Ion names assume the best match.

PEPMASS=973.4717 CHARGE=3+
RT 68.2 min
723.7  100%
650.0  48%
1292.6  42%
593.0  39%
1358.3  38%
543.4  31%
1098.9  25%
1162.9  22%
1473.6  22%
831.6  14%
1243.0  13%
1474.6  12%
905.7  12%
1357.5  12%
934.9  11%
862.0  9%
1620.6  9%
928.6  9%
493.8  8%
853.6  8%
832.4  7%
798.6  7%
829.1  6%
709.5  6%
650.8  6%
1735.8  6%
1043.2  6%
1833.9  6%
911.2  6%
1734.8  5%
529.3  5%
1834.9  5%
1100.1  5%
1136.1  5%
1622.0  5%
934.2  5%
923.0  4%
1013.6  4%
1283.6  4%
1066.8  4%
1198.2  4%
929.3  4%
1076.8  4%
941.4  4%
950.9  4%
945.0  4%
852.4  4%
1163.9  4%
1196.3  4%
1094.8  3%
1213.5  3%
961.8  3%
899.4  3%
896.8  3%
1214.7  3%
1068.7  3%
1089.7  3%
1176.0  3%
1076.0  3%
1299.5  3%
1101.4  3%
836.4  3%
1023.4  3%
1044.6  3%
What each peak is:
| m/z | ion |
|---|---|
| 836.4 | y7 |
| 1213.5 | y10 +DDF |
| 1473.6 | y12 +PY |
| 1620.6 | y13 +F |
| 1734.8 | y14 +N |
| 1833.9 | y15 +V |
| 493.8 | b7²⁺ |
| 543.4 | b8²⁺ +V |
| 593.0 | b9²⁺ +V |
| 650.0 | b10²⁺ +N |
| 853.6 | b13²⁺ +FPY |
| 911.2 | b14²⁺ +D |
| 1098.9 | b17²⁺ +DFI |
| 1162.9 | b18²⁺ +Q |
| 1243.0 | b19²⁺ +C[+57.0215] |
| 1292.6 | b20²⁺ +V |
| 1357.5 | b21²⁺ +M |
| 1068.7 | b8-NH3 |
| 1089.7 | b17-H2O²⁺ |
| 723.7 | b11²⁺ or y6 |
| 1214.7 | y10 M+1 |
| 1474.6 | y12 M+1 |
| 1735.8 | y14 M+1 |
| 1834.9 | y15 M+1 |
Assignment: [+229.1629]-RDTAQQGVVNFPYDDFIQC[+57.0215]VMSV, 0.99
Mods: a TMT 6/10/11-plex tag on the N-terminus and carbamidomethylation on C19 | Molecular formula: C125[13C]4H197N32[15N]O40S2 | Calculated mass: 2917.3942 Da | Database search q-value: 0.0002 | Protein's organism: Homo sapiens | Precursor neutral mass: 2917.393 Da | Stretches of unproven order: R1-G7, P12-Y13, D15-F16, S22-V23

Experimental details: Sample species: Homo sapiens. Conditions of this sample: material: cell line lysate. The digestion used trypsin. The instrument was Orbitrap Fusion, and the fragmentation method was CID. The fragment scans are low resolution (about ±0.5 m/z).